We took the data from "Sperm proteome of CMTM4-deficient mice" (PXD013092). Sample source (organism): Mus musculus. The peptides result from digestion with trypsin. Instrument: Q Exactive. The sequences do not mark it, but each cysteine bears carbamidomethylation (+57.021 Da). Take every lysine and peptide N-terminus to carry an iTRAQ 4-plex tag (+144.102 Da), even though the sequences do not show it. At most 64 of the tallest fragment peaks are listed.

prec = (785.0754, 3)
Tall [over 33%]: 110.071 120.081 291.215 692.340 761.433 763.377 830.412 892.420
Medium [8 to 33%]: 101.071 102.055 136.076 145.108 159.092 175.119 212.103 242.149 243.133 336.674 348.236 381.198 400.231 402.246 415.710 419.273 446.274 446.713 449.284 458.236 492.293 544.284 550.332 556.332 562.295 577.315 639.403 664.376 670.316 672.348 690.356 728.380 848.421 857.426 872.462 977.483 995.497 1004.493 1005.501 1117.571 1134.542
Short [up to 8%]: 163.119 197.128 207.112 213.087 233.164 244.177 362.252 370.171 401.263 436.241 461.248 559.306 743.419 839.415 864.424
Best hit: GTTGTQASFLQLFEGDHQK
Match confidence: almost certain, 99%
Modifications: only the fixed ones | Chemical formula: C98[13C]6H161N27[15N]2O33 | Theoretical neutral mass: 2352.1954 Da | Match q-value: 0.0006 | Source protein: Adenylosuccinate lyase (Adsl, P54822) | Residues: 200-218 | Order not fixed by the main ion series: G1-G4, A7-S8, L10-Q11, G15-D16
Peak identities: 291.215 (y1+), 419.273 (y2+), 556.332 (y3+), 728.380 (y5+), 857.426 (y6+), 1004.493 (y7+), 1117.571 (y8+), 461.248 (b4+), 562.295 (b5+), 690.356 (b6+), 848.421 (b8+), 995.497 (b9+), 401.263 (y2-H2O+), 402.246 (y2-NH3+), 839.415 (y6-H2O+), 544.284 (b5-H2O+), 672.348 (b6-H2O+), 830.412 (b8-H2O+), 977.483 (b9-H2O+), 101.071 (Imm-Q), 102.055 (Imm-E), 110.071 (Imm-H), 120.081 (Imm-F), 145.108 (cleaved tag)